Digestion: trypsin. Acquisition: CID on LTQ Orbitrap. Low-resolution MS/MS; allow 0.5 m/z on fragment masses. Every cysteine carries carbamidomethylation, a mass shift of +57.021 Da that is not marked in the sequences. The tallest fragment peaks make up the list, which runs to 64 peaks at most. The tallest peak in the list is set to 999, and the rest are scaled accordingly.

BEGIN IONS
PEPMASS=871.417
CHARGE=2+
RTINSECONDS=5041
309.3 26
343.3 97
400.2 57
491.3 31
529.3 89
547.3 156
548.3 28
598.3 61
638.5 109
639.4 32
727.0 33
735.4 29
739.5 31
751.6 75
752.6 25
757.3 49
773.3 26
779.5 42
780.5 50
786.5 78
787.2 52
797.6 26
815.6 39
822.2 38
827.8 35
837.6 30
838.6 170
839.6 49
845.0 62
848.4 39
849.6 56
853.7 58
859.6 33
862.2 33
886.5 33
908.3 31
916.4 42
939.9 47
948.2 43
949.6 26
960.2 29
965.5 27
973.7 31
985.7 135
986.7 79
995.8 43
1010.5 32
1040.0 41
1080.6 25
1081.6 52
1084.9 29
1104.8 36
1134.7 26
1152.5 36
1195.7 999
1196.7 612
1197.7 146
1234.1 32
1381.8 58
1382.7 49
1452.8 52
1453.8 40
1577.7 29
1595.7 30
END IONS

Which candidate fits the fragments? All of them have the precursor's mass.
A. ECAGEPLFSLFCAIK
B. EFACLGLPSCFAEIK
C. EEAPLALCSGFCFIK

The answer is A. Per candidate, the matched b and y ions number 14 for A, 1 for B and 1 for C.

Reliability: very strong, 99%
Fragment annotation: b3-H2O+ (343.3) | b4-H2O+ (400.2) | y4+ (491.3) | b5-H2O+ (529.3) | b5+ (547.3) | b5+ iso1 (548.3) | y5+ (638.5) | y5+ iso1 (639.4) | y13++ (727.0) | b7-H2O+ (739.5) | y6+ (751.6) | y6+ iso1 (752.6) | b7+ (757.3) | y7+ (838.6) | y7+ iso1 (839.6) | b8-H2O+ (886.5) | y8+ (985.7) | y8+ iso1 (986.7) | y9-H2O+ (1080.6) | y9-NH3+ (1081.6) | b10+ (1104.8) | y10+ (1195.7) | y10+ iso1 (1196.7) | y12+ (1381.8) | y12+ iso1 (1382.7) | y13+ (1452.8) | y13+ iso1 (1453.8)